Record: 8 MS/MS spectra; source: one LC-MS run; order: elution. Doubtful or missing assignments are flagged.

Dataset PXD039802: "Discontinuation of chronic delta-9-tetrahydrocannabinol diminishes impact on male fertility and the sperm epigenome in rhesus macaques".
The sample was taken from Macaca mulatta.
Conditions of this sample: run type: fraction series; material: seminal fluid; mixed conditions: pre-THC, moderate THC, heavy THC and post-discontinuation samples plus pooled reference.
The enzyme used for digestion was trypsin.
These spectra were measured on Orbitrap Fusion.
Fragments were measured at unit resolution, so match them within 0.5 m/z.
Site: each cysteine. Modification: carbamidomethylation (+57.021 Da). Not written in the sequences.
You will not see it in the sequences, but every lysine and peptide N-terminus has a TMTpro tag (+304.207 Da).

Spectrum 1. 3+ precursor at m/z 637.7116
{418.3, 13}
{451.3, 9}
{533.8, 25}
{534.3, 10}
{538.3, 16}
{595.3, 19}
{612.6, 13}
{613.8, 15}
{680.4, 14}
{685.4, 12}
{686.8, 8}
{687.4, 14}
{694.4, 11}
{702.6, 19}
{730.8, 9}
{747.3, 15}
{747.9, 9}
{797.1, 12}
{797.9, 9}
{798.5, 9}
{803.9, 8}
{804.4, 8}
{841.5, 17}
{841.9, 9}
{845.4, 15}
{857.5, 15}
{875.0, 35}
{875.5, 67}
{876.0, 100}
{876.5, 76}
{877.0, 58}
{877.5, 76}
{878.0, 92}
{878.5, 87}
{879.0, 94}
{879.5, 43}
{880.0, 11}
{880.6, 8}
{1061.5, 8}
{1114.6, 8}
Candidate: LKSECFSK
Estimated probability: 0.90
Identified fragments: 533.8 [b4++]; 538.3 [y2]; 613.8 [b5++]; 845.4 [y4]; 747.3 [y7++]; 687.4 [b6++]; 418.3 [b1]; 685.4 [y3]; 451.3 [y1]; 730.8 [b7++]; 1061.5 [y6]

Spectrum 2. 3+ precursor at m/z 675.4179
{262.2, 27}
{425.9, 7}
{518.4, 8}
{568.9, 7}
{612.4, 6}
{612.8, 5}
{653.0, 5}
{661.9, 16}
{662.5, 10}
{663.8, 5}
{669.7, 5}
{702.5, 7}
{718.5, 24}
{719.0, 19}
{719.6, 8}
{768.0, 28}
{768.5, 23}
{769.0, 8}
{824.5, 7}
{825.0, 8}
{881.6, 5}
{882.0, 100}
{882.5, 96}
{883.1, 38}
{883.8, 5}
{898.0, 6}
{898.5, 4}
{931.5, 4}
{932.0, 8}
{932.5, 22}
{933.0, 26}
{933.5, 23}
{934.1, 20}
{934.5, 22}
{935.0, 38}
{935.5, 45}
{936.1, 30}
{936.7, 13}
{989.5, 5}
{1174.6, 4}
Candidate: KIGQTSVLVIDSR
Estimated probability: 0.99
Identified fragments: 882.0 [b11++]; 768.0 [b9++]; 262.2 [y2]; 718.5 [b8++]; 661.9 [b7++]; 518.4 [b4++]; 825.0 [b10++]; 425.9 [b2++]; 568.9 [b5++]; 702.5 [y6]; 612.4 [b6++]; 653.0 [b7-H2O++]; 669.7 [parent-H2O+++]; 989.5 [y9]; 1174.6 [y11]

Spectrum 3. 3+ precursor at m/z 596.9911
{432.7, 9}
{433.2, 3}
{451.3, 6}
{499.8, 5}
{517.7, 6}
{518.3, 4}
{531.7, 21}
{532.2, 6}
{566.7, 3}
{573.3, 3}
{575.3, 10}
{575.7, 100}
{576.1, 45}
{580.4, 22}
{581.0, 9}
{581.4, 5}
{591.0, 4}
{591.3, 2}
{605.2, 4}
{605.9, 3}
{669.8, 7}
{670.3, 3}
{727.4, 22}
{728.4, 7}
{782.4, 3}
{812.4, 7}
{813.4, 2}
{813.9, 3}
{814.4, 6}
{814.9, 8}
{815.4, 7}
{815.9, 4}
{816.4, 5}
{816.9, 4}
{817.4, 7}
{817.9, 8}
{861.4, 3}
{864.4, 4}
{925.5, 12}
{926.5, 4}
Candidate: AM(+15.99)SAMIHFEK
Estimated probability: 0.60
Alternatives: AMSAM(+15.99)IHFEK, probability 0.40
Identified fragments (first sequence): 727.4 [y3]; 580.4 [y2]; 531.7 [b7++]; 925.5 [b6]; 432.7 [y4++]; 812.4 [b5]; 669.8 [b9++]; 728.4 [y3 iso1]; 451.3 [y1]; 864.4 [y4]; 926.5 [b6 iso1]; 813.4 [b5 iso1]

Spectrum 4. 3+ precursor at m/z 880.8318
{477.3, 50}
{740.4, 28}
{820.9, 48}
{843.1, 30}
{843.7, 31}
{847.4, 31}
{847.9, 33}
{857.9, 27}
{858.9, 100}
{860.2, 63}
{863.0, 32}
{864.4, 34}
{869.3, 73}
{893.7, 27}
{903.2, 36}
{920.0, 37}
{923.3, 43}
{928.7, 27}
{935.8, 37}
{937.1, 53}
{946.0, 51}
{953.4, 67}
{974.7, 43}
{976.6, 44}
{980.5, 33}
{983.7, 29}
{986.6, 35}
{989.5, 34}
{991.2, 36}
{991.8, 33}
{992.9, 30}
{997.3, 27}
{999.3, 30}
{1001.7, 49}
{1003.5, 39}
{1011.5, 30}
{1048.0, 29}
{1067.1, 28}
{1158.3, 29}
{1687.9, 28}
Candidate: KTDPSLGATSASFNFGK
Estimated probability: 0.90
Identified fragments: 477.3 [b3++]; 1003.5 [y6]; 863.0 [b12++]; 1687.9 [y14]; 1067.1 [b15++]; 740.4 [b9++]

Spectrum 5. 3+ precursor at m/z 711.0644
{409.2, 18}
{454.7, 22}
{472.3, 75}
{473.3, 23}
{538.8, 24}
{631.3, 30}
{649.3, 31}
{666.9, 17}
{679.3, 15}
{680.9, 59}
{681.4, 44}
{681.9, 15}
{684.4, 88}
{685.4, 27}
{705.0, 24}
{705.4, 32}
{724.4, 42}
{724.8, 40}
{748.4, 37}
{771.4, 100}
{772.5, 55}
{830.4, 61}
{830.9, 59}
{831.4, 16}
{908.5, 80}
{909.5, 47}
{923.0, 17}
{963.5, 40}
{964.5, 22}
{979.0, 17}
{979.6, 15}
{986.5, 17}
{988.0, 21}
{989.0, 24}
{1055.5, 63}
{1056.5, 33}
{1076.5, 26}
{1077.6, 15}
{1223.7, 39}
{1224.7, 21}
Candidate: GVTSVSQIFHSPDLAIR
Estimated probability: 0.99
Identified fragments: 771.4 [y7]; 684.4 [y6]; 908.5 [y8]; 472.3 [y4]; 1055.5 [y9]; 830.4 [b13++]; 680.9 [b10++]; 772.5 [y7 iso1]; 909.5 [y8 iso1]; 724.4 [b11++]; 963.5 [b7]; 1223.7 [b9]; 748.4 [b5]; 1056.5 [y9 iso1]; 705.4 [parent-H2O+++]; 649.3 [b4 or y11++]; 631.3 [b4-H2O]; 685.4 [y6 iso1]; 1076.5 [b8]; 538.8 [b8++]; 473.3 [y4 iso1]; 454.7 [y8++]; 964.5 [b7 iso1]; 1224.7 [b9 iso1]; 979.0 [b16++]; 923.0 [b15++]; 1077.6 [b8 iso1]

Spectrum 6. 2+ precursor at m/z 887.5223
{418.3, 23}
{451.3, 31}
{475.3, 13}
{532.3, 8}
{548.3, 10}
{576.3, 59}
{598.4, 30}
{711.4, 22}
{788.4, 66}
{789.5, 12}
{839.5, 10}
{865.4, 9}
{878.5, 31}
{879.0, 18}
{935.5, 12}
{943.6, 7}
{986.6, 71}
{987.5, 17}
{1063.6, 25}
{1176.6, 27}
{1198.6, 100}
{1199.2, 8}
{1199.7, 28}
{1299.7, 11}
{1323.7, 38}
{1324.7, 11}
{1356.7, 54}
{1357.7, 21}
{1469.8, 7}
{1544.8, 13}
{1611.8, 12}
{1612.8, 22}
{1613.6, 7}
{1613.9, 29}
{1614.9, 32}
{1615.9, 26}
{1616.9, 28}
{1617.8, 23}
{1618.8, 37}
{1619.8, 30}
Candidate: LGTPDFQLFK
Estimated probability: 0.99
Identified fragments: 1198.6 [y7]; 986.6 [y5]; 788.4 [b5]; 576.3 [b3]; 1356.7 [y9]; 1323.7 [b9]; 451.3 [y1]; 878.5 [parent-H2O++]; 598.4 [y2]; 1176.6 [b8]; 1063.6 [b7]; 418.3 [b1]; 711.4 [y3]; 1357.7 [y9 iso1]; 987.5 [y5 iso1]; 475.3 [b2]; 789.5 [b5 iso1]; 935.5 [b6]; 1324.7 [b9 iso1]; 1299.7 [y8]; 548.3 [a3]; 839.5 [y4]

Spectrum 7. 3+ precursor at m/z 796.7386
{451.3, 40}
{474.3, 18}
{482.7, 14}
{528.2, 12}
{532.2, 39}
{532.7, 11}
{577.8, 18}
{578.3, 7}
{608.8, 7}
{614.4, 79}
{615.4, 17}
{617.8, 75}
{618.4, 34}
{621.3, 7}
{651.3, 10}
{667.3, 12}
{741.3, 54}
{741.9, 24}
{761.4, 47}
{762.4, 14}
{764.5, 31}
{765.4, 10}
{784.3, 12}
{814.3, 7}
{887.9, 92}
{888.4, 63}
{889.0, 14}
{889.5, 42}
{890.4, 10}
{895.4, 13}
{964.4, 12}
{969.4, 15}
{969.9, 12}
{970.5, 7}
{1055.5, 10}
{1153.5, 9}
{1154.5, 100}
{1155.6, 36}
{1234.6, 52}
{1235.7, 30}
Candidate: DCAIMCVPTFQFYK
Estimated probability: 0.99
Identified fragments: 1154.5 [b7]; 887.9 [b12++]; 614.4 [y2]; 617.8 [y7++]; 741.3 [b10-H2O++]; 1234.6 [y7]; 761.4 [y3]; 889.5 [y4]; 451.3 [y1]; 1155.6 [b7 iso1]; 764.5 [b4]; 1235.7 [y7 iso1]; 577.8 [b7++]; 615.4 [y2 iso1]; 969.4 [b13++]; 762.4 [y3 iso1]; 895.4 [b5]; 528.2 [b6++]; 667.3 [y8++]; 765.4 [b4 iso1]; 890.4 [y4 iso1]; 651.3 [b3]; 1055.5 [b6]; 608.8 [y7-H2O++]; 814.3 [b11++]

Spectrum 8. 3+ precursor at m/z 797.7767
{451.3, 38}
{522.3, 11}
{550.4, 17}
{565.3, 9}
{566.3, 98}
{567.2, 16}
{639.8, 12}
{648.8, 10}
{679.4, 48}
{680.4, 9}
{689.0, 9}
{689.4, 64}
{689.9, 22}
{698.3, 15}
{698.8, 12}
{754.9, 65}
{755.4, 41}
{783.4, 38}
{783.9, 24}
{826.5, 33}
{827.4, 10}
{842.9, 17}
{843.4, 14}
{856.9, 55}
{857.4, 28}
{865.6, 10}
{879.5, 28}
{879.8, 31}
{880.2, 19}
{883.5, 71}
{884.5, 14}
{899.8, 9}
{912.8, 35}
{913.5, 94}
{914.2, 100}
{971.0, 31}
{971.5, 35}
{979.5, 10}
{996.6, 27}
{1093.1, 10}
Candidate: HYAGDVVYSVIGFIDK
Estimated probability: 0.90
Identified fragments: 566.3 [y2]; 913.5 [b14++]; 883.5 [y5]; 754.9 [b11++]; 689.4 [b10-H2O++]; 856.9 [b13++]; 679.4 [y3]; 783.4 [b12++]; 451.3 [y1]; 971.5 [b15++]; 826.5 [y4]; 996.6 [y6]; 567.2 [y2 iso1]; 698.3 [b10++]; 884.5 [y5 iso1]; 639.8 [b9-H2O++]; 979.5 [y6-NH3]; 648.8 [b9++]; 865.6 [y5-H2O]; 827.4 [y4 iso1]; 680.4 [y3 iso1]